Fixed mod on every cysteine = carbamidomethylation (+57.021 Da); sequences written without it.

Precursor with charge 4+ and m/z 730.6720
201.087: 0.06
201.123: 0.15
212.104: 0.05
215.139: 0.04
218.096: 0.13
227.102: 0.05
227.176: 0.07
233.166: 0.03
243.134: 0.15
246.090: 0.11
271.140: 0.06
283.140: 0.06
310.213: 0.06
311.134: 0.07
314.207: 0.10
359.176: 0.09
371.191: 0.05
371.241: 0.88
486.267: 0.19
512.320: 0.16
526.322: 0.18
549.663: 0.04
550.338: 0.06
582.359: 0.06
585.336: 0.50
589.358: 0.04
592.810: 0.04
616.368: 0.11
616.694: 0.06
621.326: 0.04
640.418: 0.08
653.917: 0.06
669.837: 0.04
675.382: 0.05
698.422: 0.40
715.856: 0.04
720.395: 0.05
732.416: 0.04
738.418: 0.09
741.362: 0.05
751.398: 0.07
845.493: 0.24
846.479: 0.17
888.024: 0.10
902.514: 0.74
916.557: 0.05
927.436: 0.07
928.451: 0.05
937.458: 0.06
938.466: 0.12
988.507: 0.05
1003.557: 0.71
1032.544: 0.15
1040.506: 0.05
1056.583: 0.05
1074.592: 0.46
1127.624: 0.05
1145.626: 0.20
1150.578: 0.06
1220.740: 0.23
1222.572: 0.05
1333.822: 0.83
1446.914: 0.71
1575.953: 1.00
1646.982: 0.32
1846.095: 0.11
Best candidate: REILKPEIAIGLLEAQAATGFIVDPVR
Match confidence: 0.99
Modified residues: none | Theoretical neutral mass: 2918.6593 Da | Explained intensity: 75% | Cleavages seen: 17 of 26 | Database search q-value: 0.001 | Protein match: Plectin isoform X1 (plecb, A0A8M9PDC8) | Taxon: Danio rerio | Measured neutral mass: 2918.659 Da | Order not fixed by the main ion series: R1-L4, P6-I10, P25-R27
Peaks accounted for:
201.087,int. EA
215.139,int. EI-CO
227.102,int. PE
227.176,int. IL
243.134,int. EI
271.140,int. AQA
371.241,y3
486.267,y4
512.320,b4
549.663,b15 3+
582.359,b10 2+
585.336,y5
640.418,b5
698.422,y6
845.493,y7
888.024,b16 2+
902.514,y8
1003.557,y9
1056.583,y10-H2O
1074.592,y10
1127.624,y11-H2O
1145.626,y11
1220.740,b11
1333.822,b12
1446.914,b13
1575.953,b14
1646.982,b15
1846.095,b17

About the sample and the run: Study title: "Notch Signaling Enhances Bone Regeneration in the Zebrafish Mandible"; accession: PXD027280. Organism: Danio rerio. Experimental condition: material: regenerating mandible tissue. Digest: trypsin. The instrument used was Q Exactive HF. Fragment m/z values are singly charged equivalents where a charge could be assigned, and as recorded otherwise.